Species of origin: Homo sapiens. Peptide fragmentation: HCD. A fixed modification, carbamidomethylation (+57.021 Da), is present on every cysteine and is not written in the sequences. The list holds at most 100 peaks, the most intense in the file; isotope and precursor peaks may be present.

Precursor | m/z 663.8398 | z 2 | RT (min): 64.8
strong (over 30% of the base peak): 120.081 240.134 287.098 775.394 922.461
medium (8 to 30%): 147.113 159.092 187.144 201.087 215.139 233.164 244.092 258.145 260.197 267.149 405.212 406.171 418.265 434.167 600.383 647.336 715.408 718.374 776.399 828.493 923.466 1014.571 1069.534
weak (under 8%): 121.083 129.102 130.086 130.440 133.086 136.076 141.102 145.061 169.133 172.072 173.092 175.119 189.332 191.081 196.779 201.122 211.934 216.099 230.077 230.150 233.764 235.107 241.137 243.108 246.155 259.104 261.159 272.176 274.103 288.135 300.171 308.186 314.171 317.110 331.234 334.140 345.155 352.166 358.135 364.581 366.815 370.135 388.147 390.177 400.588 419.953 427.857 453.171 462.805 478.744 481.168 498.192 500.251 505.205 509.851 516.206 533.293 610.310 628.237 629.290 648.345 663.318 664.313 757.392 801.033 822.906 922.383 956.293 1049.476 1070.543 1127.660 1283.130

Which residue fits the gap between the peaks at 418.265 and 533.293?
The match is aspartate (D): gap 115.028, residue mass 115.027.

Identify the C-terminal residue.
The residue is lysine (K).

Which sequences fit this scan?
[Carbamyl]-TIFFGANDSALK, 99%

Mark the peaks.
imm(F) 120.081 | imm(F) M+1 121.083 | y1-H2O 129.102 | y1-NH3 130.086 | b1 145.061 | y1 147.113 | internal ND 230.077 | a2 230.150 | internal IF-CO 233.164 | b2-H2O 240.134 | b2-H2O M+1 241.137 | internal GAN 243.108 | b2 258.145 | y2 260.197 | internal IF 261.159 | internal DSA 274.103 | internal NDS 317.110 | y3 331.234 | internal FFG 352.166 | internal GAND 358.135 | internal ANDS 388.147 | internal FGAN 390.177 | b3 405.212 | y4 418.265 | y5 533.293 | y6 647.336 | y6 M+1 648.345 | y7 718.374 | y8 775.394 | y8 M+1 776.399 | y9 922.461 | y9 M+1 923.466 | b10-H2O 1049.476 | y10 1069.534 | y10 M+1 1070.543

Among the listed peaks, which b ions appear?
b1, b2 and b3.

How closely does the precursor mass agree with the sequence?
The calculated m/z equals 663.8381; accordingly, the error equals +2.6 ppm.